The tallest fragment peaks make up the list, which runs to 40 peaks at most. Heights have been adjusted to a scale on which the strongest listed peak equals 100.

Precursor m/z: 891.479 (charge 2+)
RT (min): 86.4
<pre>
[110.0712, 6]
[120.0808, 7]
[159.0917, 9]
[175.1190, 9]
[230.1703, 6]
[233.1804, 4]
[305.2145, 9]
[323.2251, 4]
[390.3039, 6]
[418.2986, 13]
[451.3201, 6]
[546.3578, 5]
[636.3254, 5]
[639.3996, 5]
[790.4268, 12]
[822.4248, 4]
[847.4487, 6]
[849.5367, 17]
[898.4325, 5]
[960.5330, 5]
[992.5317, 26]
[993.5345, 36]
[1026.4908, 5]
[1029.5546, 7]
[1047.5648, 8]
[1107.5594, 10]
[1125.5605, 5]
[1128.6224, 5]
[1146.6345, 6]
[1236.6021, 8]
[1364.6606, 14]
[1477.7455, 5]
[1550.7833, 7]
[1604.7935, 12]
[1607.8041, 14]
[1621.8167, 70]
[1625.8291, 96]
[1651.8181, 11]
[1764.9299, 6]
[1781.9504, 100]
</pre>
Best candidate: [TMTpro]-LQEDGLSVWFQR, probability 0.99
Modifications: a TMTpro tag on the N-terminus; Chemical formula: C75[13C]7H125N19[15N]2O23; Calculated mass: 1780.9433 Da; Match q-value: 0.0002; Protein: Phosphoinositide phospholipase C (Plcd3, A0ABK0LMR7); Neutral mass: 1780.943 Da; Order taken from the database: W9-Q11
Assigned peaks: 120.0808: imm(F); 159.0917: imm(W); 175.1190: y1; 305.2145: whole tag; 390.3039: a1; 418.2986: b1; 546.3578: b2; 636.3254: y4; 790.4268: b4; 822.4248: y6; 847.4487: b5; 960.5330: b6; 992.5317: y8; 1029.5546: b7-H2O; 1047.5648: b7; 1107.5594: y9; 1128.6224: b8-H2O; 1146.6345: b8; 1236.6021: y10; 1364.6606: y11; 1781.9504: parent

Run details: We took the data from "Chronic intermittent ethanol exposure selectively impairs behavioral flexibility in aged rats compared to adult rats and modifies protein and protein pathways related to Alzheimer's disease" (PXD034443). This sample is of Rattus norvegicus origin. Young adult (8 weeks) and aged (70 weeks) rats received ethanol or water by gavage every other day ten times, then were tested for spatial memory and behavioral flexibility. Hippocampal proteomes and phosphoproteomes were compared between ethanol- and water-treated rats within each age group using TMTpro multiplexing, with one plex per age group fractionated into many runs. Recorded for this sample: material: hippocampus; time: aged (70 weeks old at start); tmt mix: ethanol gavage and water gavage rats; fraction: 6. Proteolytic enzyme: trypsin. Instrument | Q Exactive HF.